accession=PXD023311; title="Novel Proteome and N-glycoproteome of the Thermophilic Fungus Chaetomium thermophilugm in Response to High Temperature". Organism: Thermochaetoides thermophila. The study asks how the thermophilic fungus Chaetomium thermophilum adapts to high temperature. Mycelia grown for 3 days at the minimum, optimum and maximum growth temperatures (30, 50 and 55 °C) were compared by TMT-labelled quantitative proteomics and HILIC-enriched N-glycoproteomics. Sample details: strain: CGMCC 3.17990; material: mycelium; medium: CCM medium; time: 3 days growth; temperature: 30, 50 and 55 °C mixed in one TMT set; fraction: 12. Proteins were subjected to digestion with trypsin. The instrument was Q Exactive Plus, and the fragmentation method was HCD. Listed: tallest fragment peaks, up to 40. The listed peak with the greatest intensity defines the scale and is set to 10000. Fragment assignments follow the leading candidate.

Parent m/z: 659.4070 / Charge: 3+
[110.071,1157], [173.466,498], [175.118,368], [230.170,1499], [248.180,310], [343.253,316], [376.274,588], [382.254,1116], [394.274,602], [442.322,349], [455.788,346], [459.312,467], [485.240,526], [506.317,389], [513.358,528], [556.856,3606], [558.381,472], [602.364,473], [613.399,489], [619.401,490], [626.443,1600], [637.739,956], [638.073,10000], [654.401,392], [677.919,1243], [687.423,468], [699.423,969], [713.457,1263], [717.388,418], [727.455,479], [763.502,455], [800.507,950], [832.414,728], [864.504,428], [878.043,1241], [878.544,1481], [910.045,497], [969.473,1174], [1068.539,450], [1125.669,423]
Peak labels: 638.073 is p-CH4SO³⁺, 556.856 is b6²⁺, 230.170 is tag ion, 677.919 is b8²⁺, 800.507 is y5-CH4SO, 394.274 is b3²⁺, 376.274 is y1, 613.399 is b7²⁺, 727.455 is b9²⁺, 558.381 is y3-CH4SO, 687.423 is y4-CH4SO, 459.312 is y2-CH4SO, 864.504 is y5, 1125.669 is y8-CH4SO
Peptide call: [TMT6plex]-SLK[TMT6plex]PLDIEVM[Oxidation]K[TMT6plex] [99%]
Molecular formula: C81[13C]12H161N16[15N]3O24S
Precursor error: -0.2 ppm
Intensity explained: 54%
Bonds covered: 6 of 10
Protein: Septin-like protein (CTHT_0032480, G0S572)
Residues: 330-340
Precursor neutral mass: 1975.199 Da
Specificity: one end was not made by the enzyme
Order not shown by the fragments: S1-K3, P4-D6